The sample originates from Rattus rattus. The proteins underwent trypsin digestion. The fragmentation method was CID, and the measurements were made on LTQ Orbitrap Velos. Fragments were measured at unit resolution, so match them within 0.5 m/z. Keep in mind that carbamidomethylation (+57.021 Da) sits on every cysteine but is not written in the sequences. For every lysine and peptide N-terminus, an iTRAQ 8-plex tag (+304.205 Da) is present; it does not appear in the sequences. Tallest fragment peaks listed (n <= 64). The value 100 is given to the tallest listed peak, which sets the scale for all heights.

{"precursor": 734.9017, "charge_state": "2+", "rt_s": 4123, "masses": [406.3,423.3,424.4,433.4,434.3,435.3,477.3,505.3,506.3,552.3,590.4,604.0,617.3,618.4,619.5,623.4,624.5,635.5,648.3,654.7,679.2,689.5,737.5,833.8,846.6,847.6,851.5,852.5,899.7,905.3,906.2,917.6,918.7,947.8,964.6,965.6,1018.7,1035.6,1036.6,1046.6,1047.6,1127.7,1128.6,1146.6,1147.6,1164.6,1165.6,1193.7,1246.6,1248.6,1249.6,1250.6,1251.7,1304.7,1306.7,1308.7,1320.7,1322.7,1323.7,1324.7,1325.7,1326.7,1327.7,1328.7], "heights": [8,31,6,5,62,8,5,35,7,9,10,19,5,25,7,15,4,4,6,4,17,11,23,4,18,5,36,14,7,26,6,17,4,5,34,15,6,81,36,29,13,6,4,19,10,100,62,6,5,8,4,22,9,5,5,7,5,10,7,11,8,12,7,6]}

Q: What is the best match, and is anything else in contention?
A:
  EALDLAEFTR 0.99

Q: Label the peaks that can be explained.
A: 423.3 = y3 | 552.3 = y4 | 623.4 = y5 | 851.5 = y7 | 964.6 = y8 | 1035.6 = y9 | 434.3 = b1 | 505.3 = b2 | 618.4 = b3 | 846.6 = b5 | 917.6 = b6 | 1046.6 = b7 | 1193.7 = b8 | 899.7 = b6-H2O | 477.3 = a2 | 590.4 = a3 | 424.4 = y3 iso1 | 435.3 = b1 iso1 | 506.3 = b2 iso1 | 619.5 = b3 iso1 | 624.5 = y5 iso1 | 847.6 = b5 iso1 | 852.5 = y7 iso1 | 918.7 = b6 iso1 | 965.6 = y8 iso1 | 1036.6 = y9 iso1 | 1047.6 = b7 iso1

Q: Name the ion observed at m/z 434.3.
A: The ion b1 accounts for m/z 434.3: the first residue (E), charge 1+.

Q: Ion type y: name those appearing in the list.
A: y3, y4, y5, y7, y8 and y9.

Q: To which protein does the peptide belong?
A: FUN14 domain-containing protein 2 (Fundc2, A0ABK0L7N0, Rattus norvegicus), residues 109 to 118 (shared; other genes: 1).